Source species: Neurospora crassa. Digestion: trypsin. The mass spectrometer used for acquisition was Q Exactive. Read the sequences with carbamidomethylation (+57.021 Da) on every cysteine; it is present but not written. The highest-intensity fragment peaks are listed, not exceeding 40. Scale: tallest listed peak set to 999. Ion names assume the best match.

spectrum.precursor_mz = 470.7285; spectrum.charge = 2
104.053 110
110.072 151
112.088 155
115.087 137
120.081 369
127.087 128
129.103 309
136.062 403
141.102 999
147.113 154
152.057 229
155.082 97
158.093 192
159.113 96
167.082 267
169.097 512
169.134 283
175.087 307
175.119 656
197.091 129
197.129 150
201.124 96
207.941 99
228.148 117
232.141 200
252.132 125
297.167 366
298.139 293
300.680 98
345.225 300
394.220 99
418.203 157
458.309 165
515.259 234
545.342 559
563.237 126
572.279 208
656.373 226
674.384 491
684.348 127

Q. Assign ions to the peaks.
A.
175.119 → y1+ +R
345.225 → y3+ +GL
458.309 → y4+ +L
545.342 → y5+ +S
674.384 → y6+ +E
158.093 → y1-NH3+
656.373 → y6-H2O+
169.097 → b2-H3PO4+
298.139 → b3-H3PO4+
112.088 → immonium R-NH3

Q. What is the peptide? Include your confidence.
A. {"S[+79.9663]VESLGLR": "99%"}